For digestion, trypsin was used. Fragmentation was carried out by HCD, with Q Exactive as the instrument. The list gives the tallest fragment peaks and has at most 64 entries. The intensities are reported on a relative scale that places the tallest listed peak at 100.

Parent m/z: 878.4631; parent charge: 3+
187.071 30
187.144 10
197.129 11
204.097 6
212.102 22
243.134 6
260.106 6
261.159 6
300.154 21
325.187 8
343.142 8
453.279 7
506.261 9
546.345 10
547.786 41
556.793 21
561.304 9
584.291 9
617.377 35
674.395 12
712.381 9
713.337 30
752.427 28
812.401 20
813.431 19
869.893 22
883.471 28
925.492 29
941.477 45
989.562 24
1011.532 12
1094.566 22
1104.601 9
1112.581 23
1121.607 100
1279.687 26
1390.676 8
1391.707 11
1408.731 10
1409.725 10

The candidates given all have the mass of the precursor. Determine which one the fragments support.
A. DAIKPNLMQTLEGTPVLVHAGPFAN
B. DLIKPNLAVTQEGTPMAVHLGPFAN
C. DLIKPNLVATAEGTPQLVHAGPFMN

A, peptide DAIKPNLMQTLEGTPVLVHAGPFAN.

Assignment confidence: secure, 99%
Assigned peaks: 187.071 b2, 197.129 internal-PV, 204.097 y2, 212.102 internal-PN, 243.134 internal-LE, 260.106 internal-MQ, 300.154 b3, 325.187 internal-PNL, 453.279 internal-IKPN, 506.261 b9^2, 547.786 b10-18^2, 556.793 b10^2, 561.304 y11^2, 617.377 internal-PVLVHA, 713.337 y7, 752.427 b7, 812.401 y8, 883.471 b8, 925.492 y9, 941.477 y18^2, 1011.532 b9, 1094.566 b10-18, 1104.601 y11-17, 1112.581 b10, 1121.607 y11, 1279.687 y13, 1391.707 y14-17, 1408.731 y14, 1409.725 y14 isotope